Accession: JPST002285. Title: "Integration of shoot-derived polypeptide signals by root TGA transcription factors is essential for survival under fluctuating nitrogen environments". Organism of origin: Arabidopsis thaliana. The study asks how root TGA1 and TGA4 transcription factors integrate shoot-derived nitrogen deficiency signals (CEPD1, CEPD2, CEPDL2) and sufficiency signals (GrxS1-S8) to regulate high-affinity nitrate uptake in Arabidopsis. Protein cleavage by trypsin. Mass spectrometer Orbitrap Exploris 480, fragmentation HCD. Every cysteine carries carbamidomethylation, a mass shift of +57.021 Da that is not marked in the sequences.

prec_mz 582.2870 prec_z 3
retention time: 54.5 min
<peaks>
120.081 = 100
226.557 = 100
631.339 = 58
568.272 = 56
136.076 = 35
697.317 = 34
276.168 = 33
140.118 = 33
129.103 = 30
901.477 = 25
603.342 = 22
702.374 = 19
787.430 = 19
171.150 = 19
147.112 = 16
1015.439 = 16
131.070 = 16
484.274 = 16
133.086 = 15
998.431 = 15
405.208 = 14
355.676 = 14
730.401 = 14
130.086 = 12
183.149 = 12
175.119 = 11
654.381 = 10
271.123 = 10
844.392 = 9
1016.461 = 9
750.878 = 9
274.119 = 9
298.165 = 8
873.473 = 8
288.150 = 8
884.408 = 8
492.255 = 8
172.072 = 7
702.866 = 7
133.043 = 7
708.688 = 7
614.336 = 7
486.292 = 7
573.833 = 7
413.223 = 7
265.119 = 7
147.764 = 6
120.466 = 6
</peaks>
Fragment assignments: y1 +R (175.119), y2 +T (276.168), y3 +E (405.208), y4 +Y (568.272), y5 +E (697.317), y6 +F (844.392), y8 +GN (1015.439), b2 +MR (288.150), b4 +PV (484.274), b5 +F (631.339), b6 +V (730.401), b7 +G (787.430), b8 +N (901.477), y8-NH3 (998.431), b2-NH3 (271.123), a5 (603.342), a8 (873.473), GN internal (172.072), PVFVGN internal (614.336), imm. F (120.081), imm. Y (136.076)
Leading candidate: MRPVFVGNFEYETR (prob. 99%)
PTMs: none | Bonds covered: 11 of 13